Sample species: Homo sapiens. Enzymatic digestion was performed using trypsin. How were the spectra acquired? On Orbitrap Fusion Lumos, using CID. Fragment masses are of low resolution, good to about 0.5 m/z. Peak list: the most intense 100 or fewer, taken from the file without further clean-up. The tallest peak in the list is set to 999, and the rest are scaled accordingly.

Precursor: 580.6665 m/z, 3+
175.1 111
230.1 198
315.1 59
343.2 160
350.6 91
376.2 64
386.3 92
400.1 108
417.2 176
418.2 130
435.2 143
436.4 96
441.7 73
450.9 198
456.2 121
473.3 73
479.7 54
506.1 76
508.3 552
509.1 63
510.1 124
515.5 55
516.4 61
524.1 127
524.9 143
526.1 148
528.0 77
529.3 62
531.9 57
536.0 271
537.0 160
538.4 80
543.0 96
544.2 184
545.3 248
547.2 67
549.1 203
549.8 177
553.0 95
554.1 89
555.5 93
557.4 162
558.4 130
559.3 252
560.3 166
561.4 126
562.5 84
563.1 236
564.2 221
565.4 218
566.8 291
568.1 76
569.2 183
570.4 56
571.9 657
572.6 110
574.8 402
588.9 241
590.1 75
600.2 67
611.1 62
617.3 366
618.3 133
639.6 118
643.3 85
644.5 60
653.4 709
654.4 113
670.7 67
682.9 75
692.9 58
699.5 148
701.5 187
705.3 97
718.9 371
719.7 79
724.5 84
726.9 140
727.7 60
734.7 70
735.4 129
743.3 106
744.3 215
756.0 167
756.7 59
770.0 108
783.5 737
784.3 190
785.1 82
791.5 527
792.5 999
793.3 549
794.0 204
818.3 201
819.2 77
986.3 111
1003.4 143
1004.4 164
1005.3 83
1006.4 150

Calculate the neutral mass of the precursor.
From (m/z − 1.00728) × 3 we get 1738.978 Da.

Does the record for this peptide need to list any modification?
The answer is yes: a TMT 6/10/11-plex tag on the N-terminus and a TMT 6/10/11-plex tag on K2.

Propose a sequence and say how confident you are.
[TMT6plex]-LK[TMT6plex]LSFEEMER
Estimated probability: 0.99

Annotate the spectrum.
y1: 175.1
b1: 343.2
y3-H2O: 417.2
y3: 435.2
b4 2+: 450.9
y4-NH3: 547.2
p-H2O 3+: 574.8
b6 2+: 588.9
b7 2+: 653.4
y9 2+: 699.5
b8 2+: 718.9
b9 2+: 783.5

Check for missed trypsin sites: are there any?
Missed cleavages: 1; C-terminal to K2.

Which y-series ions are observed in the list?
y1, y3 and y9.

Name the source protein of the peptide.
Nexilin (NEXN, Q0ZGT2), residues 310 to 319.

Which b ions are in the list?
b1, b4, b6, b7, b8 and b9.